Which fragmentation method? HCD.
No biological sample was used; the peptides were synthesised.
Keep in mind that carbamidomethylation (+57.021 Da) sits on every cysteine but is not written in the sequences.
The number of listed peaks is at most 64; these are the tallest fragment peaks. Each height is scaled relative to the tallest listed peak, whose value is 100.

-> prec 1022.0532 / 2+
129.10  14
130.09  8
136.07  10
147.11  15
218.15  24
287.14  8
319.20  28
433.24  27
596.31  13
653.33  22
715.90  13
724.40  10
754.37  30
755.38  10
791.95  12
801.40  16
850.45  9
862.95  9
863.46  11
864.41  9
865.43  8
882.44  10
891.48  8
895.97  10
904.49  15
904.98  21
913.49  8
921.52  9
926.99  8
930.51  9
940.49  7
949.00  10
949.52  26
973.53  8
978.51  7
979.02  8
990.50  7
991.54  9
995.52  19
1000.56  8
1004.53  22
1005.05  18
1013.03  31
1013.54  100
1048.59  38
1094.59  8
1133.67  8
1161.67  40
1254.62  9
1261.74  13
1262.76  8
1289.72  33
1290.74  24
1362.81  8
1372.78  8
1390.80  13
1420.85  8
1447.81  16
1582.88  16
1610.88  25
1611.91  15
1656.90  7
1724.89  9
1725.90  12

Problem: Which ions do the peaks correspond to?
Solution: 129.10 [y1-H2O], 130.09 [y1-NH3], 136.07 [Y immonium], 147.11 [y1], 218.15 [y2], 287.14 [int QTG], 319.20 [y3], 433.24 [y4], 596.31 [y5], 653.33 [y6], 715.90 [b15-NH3++], 724.40 [b15++], 754.37 [y7], 850.45 [b9], 862.95 [b17++], 864.41 [y8-H2O], 882.44 [y8], 904.49 [b18-H2O++], 904.98 [b18-NH3++], 913.49 [b18++], 921.52 [a10], 940.49 [b19-NH3++], 949.00 [b19++], 949.52 [b10], 973.53 [y19++], 978.51 [y9-NH3], 995.52 [y9], 1013.03 [parent-H2O++], 1013.54 [parent-NH3++], 1048.59 [b11], 1094.59 [y10], 1161.67 [b12], 1261.74 [a13], 1289.72 [b13], 1372.78 [b14-H2O], 1390.80 [b14], 1447.81 [b15], 1582.88 [a16], 1610.88 [b16], 1656.90 [y16-NH3], 1724.89 [b17], 1725.90 [b17 isotope]

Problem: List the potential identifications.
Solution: PSGQGPVRAVVLQTGYNTAK (almost certain, 99%)